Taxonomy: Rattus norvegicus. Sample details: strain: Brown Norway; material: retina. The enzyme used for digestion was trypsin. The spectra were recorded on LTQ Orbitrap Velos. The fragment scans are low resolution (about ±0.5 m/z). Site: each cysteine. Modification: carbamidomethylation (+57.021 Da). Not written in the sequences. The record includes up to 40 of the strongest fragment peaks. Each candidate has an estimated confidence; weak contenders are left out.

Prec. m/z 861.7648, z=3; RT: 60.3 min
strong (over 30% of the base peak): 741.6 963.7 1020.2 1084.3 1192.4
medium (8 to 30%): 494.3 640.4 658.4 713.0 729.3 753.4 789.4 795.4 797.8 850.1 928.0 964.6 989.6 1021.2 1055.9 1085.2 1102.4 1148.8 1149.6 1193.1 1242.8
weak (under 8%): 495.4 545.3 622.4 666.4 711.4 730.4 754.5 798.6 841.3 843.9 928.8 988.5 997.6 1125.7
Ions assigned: 494.3 y4, 495.4 y4 isotope, 545.3 b6, 640.4 b7-H2O, 658.4 b7, 666.4 y6, 711.4 b8-H2O, 713.0 y13++, 729.3 b8, 730.4 b8 isotope, 741.6 y14++, 753.4 y7, 754.5 y7 isotope, 795.4 y23+++, 797.8 y15++, 928.0 y17++, 963.7 y18++, 988.5 b20++, 997.6 y9, 1020.2 y19++, 1055.9 y20++, 1084.3 y21++, 1102.4 b11, 1125.7 y10, 1148.8 y22++, 1192.4 y23++, 1242.8 y24++
Proposed sequence: VTSEGALAEMLGADLQMLSGDPHLK (confident)
PTMs: none; Molecular formula: C110H183N29O38S2; Precursor error: +0.2 ppm; Explained intensity: 77%; Cleavages seen: 17 of 24; Observed mass: 2582.273 Da